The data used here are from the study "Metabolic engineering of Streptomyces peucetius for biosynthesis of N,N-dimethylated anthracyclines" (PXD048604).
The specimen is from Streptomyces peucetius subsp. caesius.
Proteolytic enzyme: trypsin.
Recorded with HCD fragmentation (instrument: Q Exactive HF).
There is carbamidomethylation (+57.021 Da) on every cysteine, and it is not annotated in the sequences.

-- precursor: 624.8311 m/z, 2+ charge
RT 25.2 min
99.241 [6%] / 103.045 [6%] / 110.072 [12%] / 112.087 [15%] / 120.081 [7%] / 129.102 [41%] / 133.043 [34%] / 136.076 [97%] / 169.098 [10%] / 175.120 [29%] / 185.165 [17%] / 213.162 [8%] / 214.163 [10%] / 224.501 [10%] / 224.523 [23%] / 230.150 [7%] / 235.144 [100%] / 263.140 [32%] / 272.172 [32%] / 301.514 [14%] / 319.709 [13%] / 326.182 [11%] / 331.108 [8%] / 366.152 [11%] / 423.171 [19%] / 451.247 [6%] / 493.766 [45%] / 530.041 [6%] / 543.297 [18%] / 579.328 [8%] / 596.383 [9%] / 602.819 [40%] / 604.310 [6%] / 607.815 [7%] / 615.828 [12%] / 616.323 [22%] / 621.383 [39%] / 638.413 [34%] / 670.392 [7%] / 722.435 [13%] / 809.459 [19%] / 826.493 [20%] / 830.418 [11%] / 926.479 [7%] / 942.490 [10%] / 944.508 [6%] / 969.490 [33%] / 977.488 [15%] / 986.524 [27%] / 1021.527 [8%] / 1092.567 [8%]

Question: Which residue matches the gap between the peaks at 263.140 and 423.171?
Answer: The step is 160.031; cysteine (C) with carbamidomethylation has residue mass 160.031 and matches it.

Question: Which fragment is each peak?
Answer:
175.120	y1 +R
272.172	y2 +P
638.413	y5 +PLR
319.709	y5^2
826.493	y7 +ST
986.524	y8 +C
493.766	y8^2
543.297	y9^2 +V
263.140	b2 +YV
423.171	b3 +C
977.488	b8
621.383	y5-NH3
722.435	y6-NH3
809.459	y7-NH3
969.490	y8-NH3
235.144	a2
615.828	precursor-H2O^2
616.323	precursor-NH3^2
112.087	R-NH3 immonium
133.043	C(cam) immonium
136.076	Y immonium

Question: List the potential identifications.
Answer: YVCSTPLRPR, probability 99%

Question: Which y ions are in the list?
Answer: y1, y2, y5, y7, y8 and y9.

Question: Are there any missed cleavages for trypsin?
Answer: No.

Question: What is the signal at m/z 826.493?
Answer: The ion observed at m/z 826.493 is y7. It represents the last 7 residues (STPLRPR), charge 1+.